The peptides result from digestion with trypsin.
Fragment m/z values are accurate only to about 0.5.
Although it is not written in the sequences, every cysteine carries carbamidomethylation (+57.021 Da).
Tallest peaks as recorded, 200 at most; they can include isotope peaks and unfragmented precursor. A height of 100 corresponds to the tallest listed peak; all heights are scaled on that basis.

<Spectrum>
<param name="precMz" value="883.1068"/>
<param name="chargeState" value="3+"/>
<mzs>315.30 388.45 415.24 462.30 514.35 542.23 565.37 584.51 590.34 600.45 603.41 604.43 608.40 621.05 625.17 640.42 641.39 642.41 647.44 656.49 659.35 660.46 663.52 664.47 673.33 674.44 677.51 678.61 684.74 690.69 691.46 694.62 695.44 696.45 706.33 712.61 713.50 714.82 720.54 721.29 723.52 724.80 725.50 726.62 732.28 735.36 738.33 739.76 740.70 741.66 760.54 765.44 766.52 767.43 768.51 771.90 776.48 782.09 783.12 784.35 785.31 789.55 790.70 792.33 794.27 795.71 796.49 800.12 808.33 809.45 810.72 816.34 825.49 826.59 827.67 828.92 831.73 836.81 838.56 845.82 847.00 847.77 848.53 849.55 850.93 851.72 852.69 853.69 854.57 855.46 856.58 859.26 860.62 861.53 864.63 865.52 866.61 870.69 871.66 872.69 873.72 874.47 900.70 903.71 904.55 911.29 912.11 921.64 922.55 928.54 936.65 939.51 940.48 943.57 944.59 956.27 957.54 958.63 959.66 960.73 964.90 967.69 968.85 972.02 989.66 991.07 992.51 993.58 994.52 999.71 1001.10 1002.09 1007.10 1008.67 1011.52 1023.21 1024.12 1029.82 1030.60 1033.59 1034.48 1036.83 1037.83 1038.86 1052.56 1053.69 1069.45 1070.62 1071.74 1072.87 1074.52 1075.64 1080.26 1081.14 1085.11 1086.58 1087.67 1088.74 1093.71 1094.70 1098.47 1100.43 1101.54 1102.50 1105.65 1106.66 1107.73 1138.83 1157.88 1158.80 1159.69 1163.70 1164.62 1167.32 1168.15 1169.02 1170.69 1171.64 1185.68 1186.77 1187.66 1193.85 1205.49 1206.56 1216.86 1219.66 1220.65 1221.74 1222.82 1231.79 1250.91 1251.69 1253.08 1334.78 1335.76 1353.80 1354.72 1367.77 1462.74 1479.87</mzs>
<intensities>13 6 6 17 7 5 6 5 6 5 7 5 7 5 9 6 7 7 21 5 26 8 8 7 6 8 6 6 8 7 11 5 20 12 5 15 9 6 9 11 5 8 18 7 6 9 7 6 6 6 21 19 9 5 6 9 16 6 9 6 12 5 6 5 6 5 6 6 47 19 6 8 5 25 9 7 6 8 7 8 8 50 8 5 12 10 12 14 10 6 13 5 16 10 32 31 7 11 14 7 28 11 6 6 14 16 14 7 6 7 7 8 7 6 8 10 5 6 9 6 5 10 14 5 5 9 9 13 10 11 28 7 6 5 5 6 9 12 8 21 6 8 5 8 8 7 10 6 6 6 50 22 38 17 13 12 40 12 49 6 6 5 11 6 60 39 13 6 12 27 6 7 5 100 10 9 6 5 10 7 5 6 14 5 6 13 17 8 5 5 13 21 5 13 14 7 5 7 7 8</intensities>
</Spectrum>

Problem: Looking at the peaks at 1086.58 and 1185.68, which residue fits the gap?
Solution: A gap of 99.10 fits valine (V), residue mass 99.07.

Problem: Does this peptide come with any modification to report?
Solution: Modifications to report: none.

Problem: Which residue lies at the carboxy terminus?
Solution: The residue is lysine (K).

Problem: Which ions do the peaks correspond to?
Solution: 315.30: y3; 462.30: y4; 590.34: y5; 647.44: y6; 695.44: b6-NH3; 712.61: b6; 713.50: b6 13C; 776.48: y7; 808.33: b13²⁺; 826.59: b7; 827.67: b7 13C; 904.55: y8; 968.85: y16²⁺; 1001.10: b16²⁺; 1029.82: b17²⁺; 1033.59: y9; 1034.48: y9 13C; 1086.58: b9; 1093.71: b18²⁺; 1167.32: b19²⁺; 1185.68: b10; 1186.77: b10 13C; 1219.66: y10; 1462.74: y12

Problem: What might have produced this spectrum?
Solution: IIDKEINPYVDQWEQEGQFPAK
Probability: 99%

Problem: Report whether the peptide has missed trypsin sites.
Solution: 1 found, after K4.

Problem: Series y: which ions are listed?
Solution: y3, y4, y5, y6, y7, y8, y9, y10, y12 and y16.